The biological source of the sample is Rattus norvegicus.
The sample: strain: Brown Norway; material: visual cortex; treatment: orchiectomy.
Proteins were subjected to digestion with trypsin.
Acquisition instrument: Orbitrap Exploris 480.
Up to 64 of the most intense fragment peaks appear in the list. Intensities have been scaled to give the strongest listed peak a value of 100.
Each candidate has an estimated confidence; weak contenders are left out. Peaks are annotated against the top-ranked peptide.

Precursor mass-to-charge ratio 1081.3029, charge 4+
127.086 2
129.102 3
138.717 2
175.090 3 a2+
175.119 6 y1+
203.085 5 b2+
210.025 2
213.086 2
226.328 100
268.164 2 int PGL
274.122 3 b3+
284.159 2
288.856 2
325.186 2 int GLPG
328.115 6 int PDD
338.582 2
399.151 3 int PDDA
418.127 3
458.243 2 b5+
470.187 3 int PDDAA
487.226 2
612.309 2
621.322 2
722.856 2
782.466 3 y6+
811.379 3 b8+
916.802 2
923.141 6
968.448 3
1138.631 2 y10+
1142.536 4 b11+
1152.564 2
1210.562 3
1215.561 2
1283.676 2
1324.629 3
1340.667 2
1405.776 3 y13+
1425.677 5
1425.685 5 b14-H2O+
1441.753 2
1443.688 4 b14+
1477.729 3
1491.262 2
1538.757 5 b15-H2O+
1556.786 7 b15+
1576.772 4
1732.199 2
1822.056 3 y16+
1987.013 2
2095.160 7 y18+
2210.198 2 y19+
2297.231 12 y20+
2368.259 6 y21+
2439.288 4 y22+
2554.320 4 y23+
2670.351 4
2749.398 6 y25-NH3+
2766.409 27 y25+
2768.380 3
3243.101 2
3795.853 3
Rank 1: AMAALTDHPYASLTLPDDAASDC(cam)LFLRPGLPGTTPFLLHR 0.90
Modified residues: carbamidomethylation on C23; Formula: C194H301N51O57S2; Calculated monoisotopic mass: 4321.1664 Da; Mass error: +3.7 ppm; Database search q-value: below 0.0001; Taxon: Rattus norvegicus